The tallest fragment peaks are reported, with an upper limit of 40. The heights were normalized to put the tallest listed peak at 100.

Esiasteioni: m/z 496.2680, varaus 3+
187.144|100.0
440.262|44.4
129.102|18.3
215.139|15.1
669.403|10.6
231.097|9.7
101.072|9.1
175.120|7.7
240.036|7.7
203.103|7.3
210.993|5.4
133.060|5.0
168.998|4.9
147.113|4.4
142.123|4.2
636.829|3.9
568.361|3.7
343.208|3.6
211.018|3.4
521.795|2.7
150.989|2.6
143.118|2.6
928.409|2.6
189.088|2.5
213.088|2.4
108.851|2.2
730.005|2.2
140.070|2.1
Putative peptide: TLTETSGQTKPPAR
Estimated probability: 99%
Mods: none | Theoretical neutral mass: 1485.7787 Da | Cleavages seen: 7 of 13 | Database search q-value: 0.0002 | Protein's organism: Bacillus subtilis
Assigned peaks:
101.072: imm(Q)
175.120: y(1)
187.144: a(2)
189.088: internal TS
203.103: internal TE-CO
213.088: internal TE-H2O
215.139: b(2)
231.097: internal TE
343.208: y(3)
440.262: y(4)
521.795: y(10)++
568.361: y(5)
636.829: y(12)++
669.403: y(6)

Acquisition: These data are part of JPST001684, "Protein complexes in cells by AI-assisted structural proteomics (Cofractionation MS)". Organism of origin: Bacillus subtilis subsp. subtilis str. 168. The sample: strain: 168. The peptides come from proteins digested with trypsin. Acquisition was done on Q Exactive.